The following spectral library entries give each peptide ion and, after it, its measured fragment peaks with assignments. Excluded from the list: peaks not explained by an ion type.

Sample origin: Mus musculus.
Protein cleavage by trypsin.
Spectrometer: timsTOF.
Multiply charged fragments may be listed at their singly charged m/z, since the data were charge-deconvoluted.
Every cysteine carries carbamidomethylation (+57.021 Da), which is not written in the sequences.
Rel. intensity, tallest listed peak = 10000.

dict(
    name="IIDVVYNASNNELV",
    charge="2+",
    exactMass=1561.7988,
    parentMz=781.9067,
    productMz=[118.087, 136.076, 199.181, 213.161, 227.176, 231.171, 314.172, 316.126, 328.187, 342.203, 349.152, 357.178, 358.136, 377.185, 413.278, 427.257, 441.272, 445.168, 477.235, 512.348, 540.342, 703.408, 817.452, 888.489, 1186.581, 1203.609, 1332.643],
    relInt=[942, 3474, 7925, 638, 4717, 3870, 2798, 439, 2522, 10000, 616, 934, 1246, 404, 3096, 3489, 5098, 1226, 789, 580, 2372, 587, 515, 1219, 409, 452, 656],
    annotation=["y1", "imm. Y", "a2", "y2-18", "b2", "y2", "int(DVV)", "int(SNN)", "int(IDV)", "b3", "int(YNA)", "int(NEL)", "int(NNE)", "int(VYN)", "a4", "int(IDVV)", "b4", "int(SNNE)", "int(DVVY)", "a5", "b5", "b6", "b7", "b8", "b11-17", "b11", "b12"]
)
Conf.: firm, 99%